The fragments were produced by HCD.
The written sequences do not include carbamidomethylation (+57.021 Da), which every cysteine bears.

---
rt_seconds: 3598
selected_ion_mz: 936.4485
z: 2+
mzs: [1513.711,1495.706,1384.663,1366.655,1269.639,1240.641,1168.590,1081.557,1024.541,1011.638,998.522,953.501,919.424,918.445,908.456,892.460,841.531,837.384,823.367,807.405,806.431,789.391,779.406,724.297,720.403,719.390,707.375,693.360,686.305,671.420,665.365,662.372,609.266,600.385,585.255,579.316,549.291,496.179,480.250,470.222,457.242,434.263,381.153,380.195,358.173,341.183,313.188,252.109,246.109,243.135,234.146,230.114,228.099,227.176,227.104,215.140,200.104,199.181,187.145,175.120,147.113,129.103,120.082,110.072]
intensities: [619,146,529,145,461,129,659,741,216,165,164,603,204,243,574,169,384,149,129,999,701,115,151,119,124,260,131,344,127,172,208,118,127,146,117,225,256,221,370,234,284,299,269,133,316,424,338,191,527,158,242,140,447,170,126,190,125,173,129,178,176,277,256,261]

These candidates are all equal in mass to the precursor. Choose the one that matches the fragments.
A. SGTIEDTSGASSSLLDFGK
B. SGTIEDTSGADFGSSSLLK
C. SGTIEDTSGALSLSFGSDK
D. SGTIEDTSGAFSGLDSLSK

It is D, SGTIEDTSGAFSGLDSLSK. Per candidate, the matched b and y ions number 10 for A, 9 for B, 9 for C and 15 for D.

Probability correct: 99%
Annotation:
- 120.082: imm(F)
- 129.103: y(1)-H2O
- 147.113: y(1)
- 187.145: internal TI-CO
- 215.140: internal TI
- 228.099: b(3)-H2O
- 234.146: y(2)
- 243.135: internal IE
- 246.109: b(3)
- 341.183: b(4)-H2O
- 434.263: y(4)
- 470.222: b(5)-H2O
- 549.291: y(5)
- 585.255: b(6)-H2O
- 662.372: y(6)
- 686.305: b(7)-H2O
- 719.390: y(7)
- 806.431: y(8)
- 953.501: y(9)
- 1024.541: y(10)
- 1081.557: y(11)
- 1168.590: y(12)
- 1269.639: y(13)
- 1366.655: y(14)-H2O
- 1384.663: y(14)
- 1495.706: y(15)-H2O
- 1513.711: y(15)